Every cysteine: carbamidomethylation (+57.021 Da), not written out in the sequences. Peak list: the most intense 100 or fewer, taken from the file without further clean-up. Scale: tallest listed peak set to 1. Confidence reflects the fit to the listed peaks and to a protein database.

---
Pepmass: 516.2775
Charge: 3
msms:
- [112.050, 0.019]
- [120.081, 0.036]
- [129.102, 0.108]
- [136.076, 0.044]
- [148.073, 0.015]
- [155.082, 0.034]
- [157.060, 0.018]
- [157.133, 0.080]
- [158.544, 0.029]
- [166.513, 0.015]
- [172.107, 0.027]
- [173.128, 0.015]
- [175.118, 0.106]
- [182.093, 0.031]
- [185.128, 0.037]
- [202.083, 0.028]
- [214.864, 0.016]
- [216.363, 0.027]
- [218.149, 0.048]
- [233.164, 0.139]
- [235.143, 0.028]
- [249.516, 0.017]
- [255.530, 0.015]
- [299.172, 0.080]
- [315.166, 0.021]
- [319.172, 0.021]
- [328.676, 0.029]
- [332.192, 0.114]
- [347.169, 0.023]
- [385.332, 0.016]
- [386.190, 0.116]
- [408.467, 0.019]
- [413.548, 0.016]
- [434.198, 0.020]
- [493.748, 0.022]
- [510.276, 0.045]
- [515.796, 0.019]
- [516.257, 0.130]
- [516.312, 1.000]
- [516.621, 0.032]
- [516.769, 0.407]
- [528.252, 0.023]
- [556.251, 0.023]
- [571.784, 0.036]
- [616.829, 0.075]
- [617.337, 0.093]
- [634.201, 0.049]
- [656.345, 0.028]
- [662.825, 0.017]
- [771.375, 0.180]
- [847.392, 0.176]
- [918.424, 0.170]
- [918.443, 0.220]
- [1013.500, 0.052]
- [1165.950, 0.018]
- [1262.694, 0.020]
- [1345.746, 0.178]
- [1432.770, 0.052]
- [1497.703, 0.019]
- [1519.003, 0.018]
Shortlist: {"NSLDSGKGKIIDGSR": "90%"}
Modified residues: none
Precursor mass error: -0.3 ppm
Share of listed intensity explained: 12%
Bond coverage: 6 of 14
Source protein: Protein YeeZ (yeeZ, P0AD13)
Protein positions: 240-254
Species: Escherichia coli
Precursor neutral mass: 1545.811 Da
Stretches of unproven order: D4-I11, G13-S14
Peaks accounted for: 175.118 y1, 202.083 b2, 315.166 b3, 319.172 y3, 434.198 y4, 510.276 prec-H2O^3+, 616.829 y12^2+, 1345.746 y13, 1432.770 y14

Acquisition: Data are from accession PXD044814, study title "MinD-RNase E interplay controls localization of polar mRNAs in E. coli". Organism(s): Escherichia coli. Minicells purified and lysed; anti-GFP pull-down of MS2-GFP-bound mRNA-protein complexes; on-bead trypsin digestion, C18 stage tips; nano-UPLC (Easy-nLC1000) 240-min gradient on Q Exactive Plus, HCD; MaxQuant/Perseus analysis. The sample: strain: chi1488 (minicell-producing); material: minicells (cell poles); extract: anti-GFP pull-down of MS2-GFP-bound RNA, on-bead tryptic digest. The protease used was trypsin. Tandem mass spectra were obtained on Q Exactive Plus. Fragments with a clear isotope pattern were recalculated as singly charged ions.